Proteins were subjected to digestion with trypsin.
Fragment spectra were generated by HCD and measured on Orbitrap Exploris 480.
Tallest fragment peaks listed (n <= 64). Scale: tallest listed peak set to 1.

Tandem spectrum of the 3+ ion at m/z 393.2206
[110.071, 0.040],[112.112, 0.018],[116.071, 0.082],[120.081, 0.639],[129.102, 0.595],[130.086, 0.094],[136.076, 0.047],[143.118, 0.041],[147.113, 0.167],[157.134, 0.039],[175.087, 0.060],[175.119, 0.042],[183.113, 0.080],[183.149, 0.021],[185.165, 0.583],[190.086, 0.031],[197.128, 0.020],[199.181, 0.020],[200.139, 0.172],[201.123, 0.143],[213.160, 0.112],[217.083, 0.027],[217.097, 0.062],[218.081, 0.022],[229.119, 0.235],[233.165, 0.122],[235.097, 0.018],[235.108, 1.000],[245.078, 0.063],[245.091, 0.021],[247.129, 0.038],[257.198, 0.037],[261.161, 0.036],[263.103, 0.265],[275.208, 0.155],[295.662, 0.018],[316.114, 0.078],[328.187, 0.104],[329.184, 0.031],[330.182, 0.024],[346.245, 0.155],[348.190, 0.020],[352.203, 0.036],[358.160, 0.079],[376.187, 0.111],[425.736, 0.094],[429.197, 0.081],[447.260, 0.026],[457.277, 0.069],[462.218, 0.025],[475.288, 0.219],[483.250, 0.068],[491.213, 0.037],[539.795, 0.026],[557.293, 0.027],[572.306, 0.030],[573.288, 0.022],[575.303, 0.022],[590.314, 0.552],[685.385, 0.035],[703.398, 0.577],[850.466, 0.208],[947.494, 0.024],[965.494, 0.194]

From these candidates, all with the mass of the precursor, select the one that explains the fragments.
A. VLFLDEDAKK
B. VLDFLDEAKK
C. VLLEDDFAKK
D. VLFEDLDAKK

B - VLDFLDEAKK.

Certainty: very high, 99%
Peak assignments: 120.081 is F immonium, 129.102 is y1-18, 130.086 is y1-17, 147.113 is y1, 185.165 is a2, 200.139 is int AK, 201.123 is int LD-28, 213.160 is b2, 217.083 is int DE-28, 229.119 is int LD, 233.165 is int FL-28, 235.108 is int DF-28, 245.078 is int DE, 257.198 is y2-18, 261.161 is int FL, 263.103 is int DF, 275.208 is y2, 295.662 is y5^2, 316.114 is int DEA, 328.187 is b3, 329.184 is int EAK, 346.245 is y3, 352.203 is y6^2, 358.160 is int LDE, 376.187 is int LDF, 425.736 is y7^2, 429.197 is int LDEA, 457.277 is y4-18, 475.288 is y4, 483.250 is y8^2, 491.213 is int DFLD, 539.795 is y9^2, 572.306 is y5-18, 573.288 is y5-17, 590.314 is y5, 685.385 is y6-18, 703.398 is y6, 850.466 is y7, 965.494 is y8